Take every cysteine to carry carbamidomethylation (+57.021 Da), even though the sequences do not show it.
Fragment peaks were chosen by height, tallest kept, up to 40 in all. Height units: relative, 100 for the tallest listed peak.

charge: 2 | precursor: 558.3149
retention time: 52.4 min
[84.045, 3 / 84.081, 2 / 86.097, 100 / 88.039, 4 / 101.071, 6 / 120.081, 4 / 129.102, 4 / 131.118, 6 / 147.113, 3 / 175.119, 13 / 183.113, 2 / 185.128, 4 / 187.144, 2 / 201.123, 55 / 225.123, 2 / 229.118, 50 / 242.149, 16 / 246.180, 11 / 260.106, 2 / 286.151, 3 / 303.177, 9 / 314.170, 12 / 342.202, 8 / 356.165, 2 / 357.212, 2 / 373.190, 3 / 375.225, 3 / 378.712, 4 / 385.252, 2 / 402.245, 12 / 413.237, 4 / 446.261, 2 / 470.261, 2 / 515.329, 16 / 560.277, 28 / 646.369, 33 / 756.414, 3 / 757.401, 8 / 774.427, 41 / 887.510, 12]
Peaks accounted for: y1 at 175.119, y2 at 303.177, y3 at 402.245, y4 at 515.329, y5 at 646.369, y6 at 774.427, y7 at 887.510, b2 at 229.118, b3 at 342.202, b4 at 470.261, y2-17 at 286.151, y6-17 at 757.401, a1 at 88.039, a2 at 201.123, IQ internal at 242.149, QM internal at 260.106, IQM internal at 373.190, Imm-Q-17 at 84.045, Imm-L/I at 86.097, Imm-Q at 101.071
Candidate sequences:
1) DLIQMLVQR	0.99
PTMs: none | Elemental formula: C48H86N14O14S | Calculated mass: 1114.6169 Da | Matched intensity: 80% | Protein's organism: Homo sapiens | Precursor neutral mass: 1114.615 Da

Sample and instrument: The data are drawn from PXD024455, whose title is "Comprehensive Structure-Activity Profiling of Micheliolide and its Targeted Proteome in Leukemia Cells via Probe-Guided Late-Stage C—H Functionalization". The specimen is from Homo sapiens. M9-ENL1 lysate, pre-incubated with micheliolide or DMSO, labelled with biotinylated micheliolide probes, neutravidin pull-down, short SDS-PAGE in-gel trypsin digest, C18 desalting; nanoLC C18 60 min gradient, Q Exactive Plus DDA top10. Sample details: strain: M9-ENL1; material: cell lysate; extract: neutravidin pull-down with biotinylated micheliolide probe. The digestion used trypsin. Instrument: Q Exactive Plus; fragmentation: HCD.